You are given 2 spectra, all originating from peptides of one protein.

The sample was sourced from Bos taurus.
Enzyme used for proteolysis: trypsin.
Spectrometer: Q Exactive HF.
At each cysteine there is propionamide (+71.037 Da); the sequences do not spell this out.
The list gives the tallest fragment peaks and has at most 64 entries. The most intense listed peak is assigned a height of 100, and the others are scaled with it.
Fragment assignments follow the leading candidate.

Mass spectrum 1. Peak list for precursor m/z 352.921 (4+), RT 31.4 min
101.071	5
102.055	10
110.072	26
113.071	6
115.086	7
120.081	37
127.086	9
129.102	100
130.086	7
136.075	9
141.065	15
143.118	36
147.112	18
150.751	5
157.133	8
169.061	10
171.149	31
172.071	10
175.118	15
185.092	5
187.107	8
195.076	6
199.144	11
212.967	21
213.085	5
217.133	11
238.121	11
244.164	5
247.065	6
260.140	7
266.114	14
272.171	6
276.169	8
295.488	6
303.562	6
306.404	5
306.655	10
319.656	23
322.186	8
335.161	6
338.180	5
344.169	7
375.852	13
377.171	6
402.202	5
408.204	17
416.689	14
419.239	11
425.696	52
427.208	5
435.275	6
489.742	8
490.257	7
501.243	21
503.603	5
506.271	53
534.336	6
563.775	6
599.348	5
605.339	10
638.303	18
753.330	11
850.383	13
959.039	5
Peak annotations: y2 at 338.180, y3 at 501.243, y4 at 638.303, y4^2+ at 319.656, y5 at 753.330, y5^2+ at 377.171, y6 at 850.383, y6^2+ at 425.696, y7^2+ at 489.742, y8^3+ at 375.852, y9^3+ at 408.204, y9^4+ at 306.404, y10^3+ at 427.208, y6-18^2+ at 416.689, b2-18 at 169.061, b3-18 at 266.114, a1 at 102.055, imm H at 110.072, imm F at 120.081, imm Y at 136.075
Match: EGPFKPDHYRY
Confidence: high, 99%

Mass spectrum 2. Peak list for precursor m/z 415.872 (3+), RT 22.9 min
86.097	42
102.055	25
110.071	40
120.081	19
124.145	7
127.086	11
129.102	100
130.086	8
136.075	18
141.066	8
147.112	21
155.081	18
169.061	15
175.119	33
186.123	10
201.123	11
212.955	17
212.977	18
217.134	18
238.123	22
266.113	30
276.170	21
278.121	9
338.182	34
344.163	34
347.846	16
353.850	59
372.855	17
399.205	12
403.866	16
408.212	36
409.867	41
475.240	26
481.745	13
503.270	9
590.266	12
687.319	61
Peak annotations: y1 at 175.119, y2 at 338.182, y3 at 475.240, y3^2+ at 238.123, y4 at 590.266, y5 at 687.319, y5^2+ at 344.163, y6^2+ at 408.212, y7^2+ at 481.745, y8^3+ at 353.850, y9^3+ at 372.855, y6-18^2+ at 399.205, b2-18 at 169.061, b3-18 at 266.113, a1 at 102.055, parent-18^3+ at 409.867, GP-28 internal at 127.086, GP internal at 155.081, FK internal at 276.170, imm H at 110.071, imm F at 120.081, imm Y at 136.075
Match: EGPFKPDHYR
Confidence: high, 99%

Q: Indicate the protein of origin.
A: Adenosylhomocysteinase (AHCY, Q3MHL4).

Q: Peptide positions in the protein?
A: EGPFKPDHYR (422-431), EGPFKPDHYRY (422-432).

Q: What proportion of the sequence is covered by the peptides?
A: In residues: 11 of 432, or 3%.